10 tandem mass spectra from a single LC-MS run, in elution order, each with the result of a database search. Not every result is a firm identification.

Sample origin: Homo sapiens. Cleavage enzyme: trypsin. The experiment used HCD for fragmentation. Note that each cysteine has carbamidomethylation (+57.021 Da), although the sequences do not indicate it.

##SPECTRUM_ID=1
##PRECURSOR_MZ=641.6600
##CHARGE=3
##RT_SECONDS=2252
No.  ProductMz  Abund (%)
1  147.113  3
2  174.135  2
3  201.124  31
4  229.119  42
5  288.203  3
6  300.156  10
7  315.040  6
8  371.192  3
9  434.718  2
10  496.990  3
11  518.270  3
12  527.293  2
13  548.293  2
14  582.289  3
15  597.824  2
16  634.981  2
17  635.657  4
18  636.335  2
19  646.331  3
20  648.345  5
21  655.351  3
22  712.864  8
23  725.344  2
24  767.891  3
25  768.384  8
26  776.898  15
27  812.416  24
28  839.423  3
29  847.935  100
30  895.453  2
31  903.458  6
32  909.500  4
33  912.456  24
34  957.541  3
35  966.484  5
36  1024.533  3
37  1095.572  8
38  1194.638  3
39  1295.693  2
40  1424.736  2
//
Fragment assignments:
* 147.113 = y(1)
* 201.124 = a(2)
* 229.119 = b(2)
* 300.156 = b(3)
* 371.192 = b(4)
* 548.293 = y(9)^2+
* 597.824 = y(10)^2+
* 635.657 = precursor-18^3+
* 648.345 = y(11)^2+
* 712.864 = y(12)^2+
* 767.891 = y(13)-18^2+
* 768.384 = y(13)-17^2+
* 776.898 = y(13)^2+
* 812.416 = y(14)^2+
* 839.423 = y(15)-17^2+
* 847.935 = y(15)^2+
* 903.458 = y(16)-18^2+
* 909.500 = y(7)
* 912.456 = y(16)^2+
* 1024.533 = y(8)
* 1095.572 = y(9)
* 1194.638 = y(10)
* 1295.693 = y(11)
* 1424.736 = y(12)
Suggested sequence: VEAAQETVADYQ[+0.9840]QTIKK
Reliability: 50%
Could also be: VEAAQETVADYQQ[+0.9840]TIKK, probability 45%
Protein: Dynactin subunit 1 (DCTN1, Q14203) | Precursor neutral mass: 1921.958 Da

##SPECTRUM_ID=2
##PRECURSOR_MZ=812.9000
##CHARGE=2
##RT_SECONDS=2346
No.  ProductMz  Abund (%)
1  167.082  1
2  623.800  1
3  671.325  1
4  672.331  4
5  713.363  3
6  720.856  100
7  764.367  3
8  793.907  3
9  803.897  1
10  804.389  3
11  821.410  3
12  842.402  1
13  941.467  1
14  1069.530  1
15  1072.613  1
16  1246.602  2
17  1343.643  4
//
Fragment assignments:
* 167.082 = b(2)-18
* 623.800 = y(11)^2+
* 672.331 = y(12)^2+
* 720.856 = y(13)^2+
* 764.367 = y(14)^2+
* 803.897 = precursor-18^2+
* 804.389 = b(8)
* 821.410 = y(7)
* 1246.602 = y(11)
* 1343.643 = y(12)
Suggested sequence: PSPPPNVDYPLDGEK
Reliability: 90%
Modified residues: none | Mass error: +4.5 ppm | Protein: Actin-related protein 10 (ACTR10, Q9NZ32) | Precursor neutral mass: 1623.785 Da

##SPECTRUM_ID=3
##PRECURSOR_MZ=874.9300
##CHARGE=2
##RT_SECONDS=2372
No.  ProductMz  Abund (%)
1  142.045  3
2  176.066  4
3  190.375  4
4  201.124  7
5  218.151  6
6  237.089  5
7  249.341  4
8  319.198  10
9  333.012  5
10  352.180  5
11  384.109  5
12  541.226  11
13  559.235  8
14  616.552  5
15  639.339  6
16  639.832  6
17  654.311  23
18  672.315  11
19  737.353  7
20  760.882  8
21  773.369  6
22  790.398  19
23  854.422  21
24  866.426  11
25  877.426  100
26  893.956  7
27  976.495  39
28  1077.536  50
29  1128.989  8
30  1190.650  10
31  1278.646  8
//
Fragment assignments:
* 201.124 = a(2)
* 218.151 = y(2)
* 319.198 = y(3)
* 541.226 = b(5)-18
* 559.235 = b(5)
* 639.339 = y(12)^2+
* 654.311 = b(6)-18
* 672.315 = b(6)
* 760.882 = y(14)^2+
* 773.369 = b(7)
* 790.398 = y(7)
* 854.422 = b(8)-18
* 866.426 = precursor-17^2+
* 877.426 = y(8)
* 976.495 = y(9)
* 1077.536 = y(10)
Suggested sequence: DIQDSLTVSN[+0.9840]EVQTAK
Reliability: 60%
Could also be: DIQDSLTVSNEVQ[+0.9840]TAK, probability 35%
Protein: F-actin-capping protein subunit alpha-2 (CAPZA2, P47755) | Precursor neutral mass: 1747.845 Da

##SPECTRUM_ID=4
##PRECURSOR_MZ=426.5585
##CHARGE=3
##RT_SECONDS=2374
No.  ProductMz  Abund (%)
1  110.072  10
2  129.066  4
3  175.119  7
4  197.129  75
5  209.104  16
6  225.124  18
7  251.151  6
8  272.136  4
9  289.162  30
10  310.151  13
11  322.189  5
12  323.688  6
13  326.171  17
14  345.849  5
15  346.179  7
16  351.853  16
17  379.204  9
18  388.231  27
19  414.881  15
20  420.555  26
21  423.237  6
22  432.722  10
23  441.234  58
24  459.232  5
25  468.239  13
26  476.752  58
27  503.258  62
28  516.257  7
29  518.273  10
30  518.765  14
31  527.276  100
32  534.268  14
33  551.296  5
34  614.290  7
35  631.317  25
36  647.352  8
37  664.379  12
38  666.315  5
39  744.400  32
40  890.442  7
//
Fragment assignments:
* 110.072 = imm H
* 175.119 = y(1)
* 197.129 = a(2)
* 209.104 = internal-AH
* 225.124 = b(2)
* 251.151 = internal-HL
* 272.136 = y(2)-17
* 289.162 = y(2)
* 310.151 = internal-TAH
* 322.189 = internal-AHL
* 326.171 = b(3)
* 351.853 = y(9)^3+
* 388.231 = y(3)
* 420.555 = precursor-18^3+
* 423.237 = internal-LTAH
* 432.722 = y(7)-17^2+
* 441.234 = y(7)^2+
* 468.239 = y(8)-17^2+
* 476.752 = y(8)^2+
* 503.258 = y(4)
* 516.257 = b(5)-18
* 518.273 = y(9)-18^2+
* 518.765 = y(9)-17^2+
* 527.276 = y(9)^2+
* 534.268 = b(5)
* 614.290 = y(5)-17
* 631.317 = y(5)
* 647.352 = b(6)
* 744.400 = y(6)
* 890.442 = b(8)
Suggested sequence: [-17.0265]-QLTAHLQDVNR
Reliability: 99%
Modified residues: cyclisation to pyroglutamate on the N-terminus | Mass error: +1.0 ppm | Protein: Dynactin subunit 1 (DCTN1, Q14203) | Precursor neutral mass: 1276.654 Da

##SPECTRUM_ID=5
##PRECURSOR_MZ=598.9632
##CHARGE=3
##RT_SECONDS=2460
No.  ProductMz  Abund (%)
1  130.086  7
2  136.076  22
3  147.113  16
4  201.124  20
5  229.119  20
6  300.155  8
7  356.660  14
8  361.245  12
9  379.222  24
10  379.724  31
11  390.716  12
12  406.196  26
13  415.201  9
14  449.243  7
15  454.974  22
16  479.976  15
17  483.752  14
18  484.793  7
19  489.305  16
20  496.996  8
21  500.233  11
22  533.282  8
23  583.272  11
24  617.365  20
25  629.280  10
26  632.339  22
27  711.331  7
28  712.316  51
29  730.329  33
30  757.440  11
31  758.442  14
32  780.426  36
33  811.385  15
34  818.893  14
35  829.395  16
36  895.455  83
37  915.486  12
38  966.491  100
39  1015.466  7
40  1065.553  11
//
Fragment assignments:
* 130.086 = y(1)-17
* 136.076 = imm Y
* 147.113 = y(1)
* 201.124 = a(2)
* 229.119 = b(2)
* 300.155 = b(3)
* 361.245 = y(3)
* 390.716 = y(6)^2+
* 483.752 = y(8)^2+
* 489.305 = y(4)
* 500.233 = b(5)
* 533.282 = y(9)^2+
* 617.365 = y(5)
* 629.280 = b(6)
* 712.316 = b(7)-18
* 730.329 = b(7)
* 780.426 = y(6)
* 811.385 = b(8)-18
* 829.395 = b(8)
* 895.455 = y(7)
* 966.491 = y(8)
* 1015.466 = b(10)
* 1065.553 = y(9)
Suggested sequence: VEAAQ[+0.9840]ETVADYQQTIK
Reliability: 99%
Modified residues: deamidation on Q5 | Mass error: -0.3 ppm | Protein: Dynactin subunit 1 (DCTN1, Q14203) | Precursor neutral mass: 1793.868 Da

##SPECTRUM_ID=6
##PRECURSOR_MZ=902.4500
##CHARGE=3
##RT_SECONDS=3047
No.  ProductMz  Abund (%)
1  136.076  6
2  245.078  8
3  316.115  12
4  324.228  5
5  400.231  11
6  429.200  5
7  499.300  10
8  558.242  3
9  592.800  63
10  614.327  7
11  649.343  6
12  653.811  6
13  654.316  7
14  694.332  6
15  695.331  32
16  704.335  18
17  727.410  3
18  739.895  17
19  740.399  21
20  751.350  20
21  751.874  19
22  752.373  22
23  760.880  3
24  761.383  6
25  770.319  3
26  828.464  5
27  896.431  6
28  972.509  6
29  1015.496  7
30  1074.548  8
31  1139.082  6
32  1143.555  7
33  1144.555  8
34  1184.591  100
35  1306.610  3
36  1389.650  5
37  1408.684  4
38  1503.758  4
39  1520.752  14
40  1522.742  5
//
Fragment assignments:
* 136.076 = imm Y
* 245.078 = b(2)
* 316.115 = b(3)
* 400.231 = y(4)
* 429.200 = b(4)
* 499.300 = y(5)
* 558.242 = b(5)
* 592.800 = y(12)^2+
* 614.327 = y(6)
* 649.343 = y(13)^2+
* 653.811 = b(11)^2+
* 654.316 = b(11)^2+ iso1
* 695.331 = b(12)-18^2+
* 704.335 = b(12)^2+
* 727.410 = y(7)
* 751.874 = b(13)-18^2+
* 752.373 = b(13)-17^2+
* 760.880 = b(13)^2+
* 761.383 = b(13)^2+ iso1
* 770.319 = b(7)-18
* 828.464 = y(8)
* 972.509 = y(10)
* 1015.496 = b(9)
* 1143.555 = b(10)
* 1144.555 = b(21)-17^2+
* 1184.591 = y(12)
* 1306.610 = b(11)
* 1389.650 = b(12)-18
* 1520.752 = b(13)
Suggested sequence: DEALETEKVQYTLPDGSTLDVGPAR via the M+1 peak
Reliability: 90%
Modified residues: none | Protein: Beta-centractin (ACTR1B, P42025) | Precursor neutral mass: 2704.328 Da (M+1 peak)

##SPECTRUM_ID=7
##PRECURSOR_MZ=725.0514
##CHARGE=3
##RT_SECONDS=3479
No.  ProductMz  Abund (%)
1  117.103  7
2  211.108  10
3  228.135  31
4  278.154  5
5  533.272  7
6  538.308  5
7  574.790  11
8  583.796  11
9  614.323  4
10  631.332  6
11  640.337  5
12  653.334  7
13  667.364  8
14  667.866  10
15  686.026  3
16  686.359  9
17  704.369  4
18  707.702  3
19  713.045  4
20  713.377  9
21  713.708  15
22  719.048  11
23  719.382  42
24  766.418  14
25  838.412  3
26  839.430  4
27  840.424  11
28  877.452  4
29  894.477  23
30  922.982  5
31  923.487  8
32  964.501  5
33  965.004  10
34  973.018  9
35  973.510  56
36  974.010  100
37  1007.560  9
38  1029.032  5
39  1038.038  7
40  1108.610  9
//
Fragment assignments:
* 211.108 = b(2)-17
* 228.135 = b(2)
* 278.154 = y(2)
* 533.272 = b(9)^2+
* 538.308 = y(4)
* 574.790 = b(10)-18^2+
* 583.796 = b(10)^2+
* 614.323 = b(5)
* 631.332 = b(11)-18^2+
* 640.337 = b(11)^2+
* 653.334 = y(5)
* 667.364 = y(11)^2+
* 667.866 = y(11)^2+ iso1
* 704.369 = b(12)^2+
* 719.048 = precursor-18^3+
* 719.382 = precursor-17^3+
* 766.418 = y(6)
* 840.424 = b(7)
* 877.452 = y(7)-17
* 894.477 = y(7)
* 922.982 = y(15)^2+
* 923.487 = y(15)^2+ iso1
* 964.501 = y(16)-18^2+
* 965.004 = y(16)-17^2+
* 973.510 = y(16)^2+
* 974.010 = y(16)^2+ iso1
* 1007.560 = y(8)
* 1029.032 = y(17)-17^2+
* 1108.610 = y(9)
Suggested sequence: VQTERPQ[+0.9840]PQTLQLDFLMK
Reliability: 95%
Modified residues: deamidation on Q7 | Mass error: +3.4 ppm | Protein: Dynactin subunit 6 (DCTN6, O00399) | Precursor neutral mass: 2172.132 Da

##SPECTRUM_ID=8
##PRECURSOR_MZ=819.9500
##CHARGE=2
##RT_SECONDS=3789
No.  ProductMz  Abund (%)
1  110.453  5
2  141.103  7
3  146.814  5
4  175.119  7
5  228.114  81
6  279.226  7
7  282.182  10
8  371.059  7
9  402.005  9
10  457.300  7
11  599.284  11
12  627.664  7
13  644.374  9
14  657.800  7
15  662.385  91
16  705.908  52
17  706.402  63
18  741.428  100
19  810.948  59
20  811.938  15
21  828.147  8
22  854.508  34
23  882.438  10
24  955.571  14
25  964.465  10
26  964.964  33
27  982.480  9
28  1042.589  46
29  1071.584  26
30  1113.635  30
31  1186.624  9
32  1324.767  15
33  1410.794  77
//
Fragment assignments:
* 175.119 = y(1)
* 282.182 = internal-PIA
* 644.374 = y(5)
* 662.385 = y(12)^2+
* 705.908 = y(13)^2+
* 741.428 = y(6)
* 810.948 = precursor-18^2+
* 854.508 = y(7)
* 955.571 = y(8)
* 1042.589 = y(9)
* 1113.635 = y(10)
* 1410.794 = y(13)
Suggested sequence: [+42.0106]-WSPIASTLPELVQR
Reliability: 99%
Modified residues: acetylation on the N-terminus | Mass error: +4.7 ppm | Protein: Dynactin subunit 2 (DCTN2, Q13561) | Precursor neutral mass: 1637.885 Da

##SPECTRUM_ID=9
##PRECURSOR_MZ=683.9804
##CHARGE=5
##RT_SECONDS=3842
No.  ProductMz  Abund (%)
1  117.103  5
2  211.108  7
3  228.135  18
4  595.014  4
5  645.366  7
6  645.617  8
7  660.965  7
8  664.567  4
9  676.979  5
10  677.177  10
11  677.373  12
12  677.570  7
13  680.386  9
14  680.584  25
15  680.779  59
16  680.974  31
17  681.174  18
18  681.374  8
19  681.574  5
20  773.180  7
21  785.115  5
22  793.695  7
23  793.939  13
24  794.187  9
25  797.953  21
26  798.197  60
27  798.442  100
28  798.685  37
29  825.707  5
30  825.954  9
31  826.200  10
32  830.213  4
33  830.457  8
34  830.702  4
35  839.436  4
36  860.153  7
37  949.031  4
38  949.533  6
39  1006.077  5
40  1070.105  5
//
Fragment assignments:
* 211.108 = b(2)-17
* 228.135 = b(2)
* 680.386 = precursor-18^5+
* 680.584 = precursor-17^5+
* 680.779 = precursor-17^5+ iso1
* 680.974 = precursor-17^5+ iso2
* 681.174 = precursor-17^5+ iso3
* 839.436 = b(7)
* 949.031 = y(15)^2+
* 949.533 = y(15)^2+ iso1
Suggested sequence: VQTERPQPQTLQLDFLMKILPNYHHLKK
Reliability: 60%
Precursor neutral mass: 3414.866 Da

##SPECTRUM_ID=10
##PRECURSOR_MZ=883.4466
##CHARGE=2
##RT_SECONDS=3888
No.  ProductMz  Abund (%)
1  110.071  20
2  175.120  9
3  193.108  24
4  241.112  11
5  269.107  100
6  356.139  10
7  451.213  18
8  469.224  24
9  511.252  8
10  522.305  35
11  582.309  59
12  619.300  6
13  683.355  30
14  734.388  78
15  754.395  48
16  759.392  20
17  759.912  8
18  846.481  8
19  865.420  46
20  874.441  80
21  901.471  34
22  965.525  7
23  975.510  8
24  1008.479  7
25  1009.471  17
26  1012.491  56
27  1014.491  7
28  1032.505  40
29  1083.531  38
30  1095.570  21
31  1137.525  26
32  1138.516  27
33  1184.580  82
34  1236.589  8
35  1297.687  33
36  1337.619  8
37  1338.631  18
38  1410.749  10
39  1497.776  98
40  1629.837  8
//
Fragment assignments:
* 110.071 = imm H
* 175.120 = y(1)
* 241.112 = a(2)
* 269.107 = b(2)
* 356.139 = b(3)
* 451.213 = b(4)-18
* 469.224 = b(4)
* 522.305 = y(4)
* 582.309 = b(5)
* 683.355 = b(6)
* 734.388 = y(6)
* 754.395 = b(7)
* 865.420 = y(7)
* 874.441 = precursor-18^2+
* 901.471 = b(8)
* 1012.491 = y(8)
* 1014.491 = b(9)-18
* 1032.505 = b(9)
* 1083.531 = y(9)
* 1184.580 = y(10)
* 1410.749 = y(12)
* 1497.776 = y(13)
Suggested sequence: HMSLLTAFMPDSFLR
Reliability: 99%
Modified residues: none | Mass error: +5.4 ppm | Protein: Dynactin subunit 1 (DCTN1, Q14203) | Precursor neutral mass: 1764.879 Da